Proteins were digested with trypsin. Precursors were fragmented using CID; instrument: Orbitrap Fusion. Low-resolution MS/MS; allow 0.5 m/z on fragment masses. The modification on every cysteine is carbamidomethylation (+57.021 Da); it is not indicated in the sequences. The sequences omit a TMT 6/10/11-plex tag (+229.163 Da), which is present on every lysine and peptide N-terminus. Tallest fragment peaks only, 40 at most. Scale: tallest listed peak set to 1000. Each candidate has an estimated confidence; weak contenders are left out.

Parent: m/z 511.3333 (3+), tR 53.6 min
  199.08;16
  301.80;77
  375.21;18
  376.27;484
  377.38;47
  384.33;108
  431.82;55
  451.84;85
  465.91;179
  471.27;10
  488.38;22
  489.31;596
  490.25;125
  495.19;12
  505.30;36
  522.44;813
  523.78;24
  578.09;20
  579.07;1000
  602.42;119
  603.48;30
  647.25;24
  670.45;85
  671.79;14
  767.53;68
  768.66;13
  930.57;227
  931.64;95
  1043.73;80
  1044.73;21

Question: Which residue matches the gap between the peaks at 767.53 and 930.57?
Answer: That is a gap of 163.04, so it matches tyrosine (Y) (residue mass 163.06).

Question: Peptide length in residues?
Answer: Peptide length = 9 residues.

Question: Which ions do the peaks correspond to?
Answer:
301.80  y3^2
376.27  y1
377.38  y1+i
384.33  b5^2
431.82  y5^2
465.91  b6^2
489.31  y2 or y6^2
505.30  precursor-H2O^3
522.44  b7^2
579.07  b8^2
602.42  y3
603.48  y3+i
670.45  b4
767.53  b5
768.66  b5+i
930.57  b6
931.64  b6+i
1043.73  b7
1044.73  b7+i

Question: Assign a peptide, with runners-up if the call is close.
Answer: LVLDPYLLK
ID confidence: 99%

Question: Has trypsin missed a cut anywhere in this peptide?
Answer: There are none.

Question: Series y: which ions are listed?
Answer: y1, y3 and y5.

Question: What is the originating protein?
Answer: Small ribosomal subunit protein uS17m (MRPS17, Q9Y2R5), residues 33 to 41.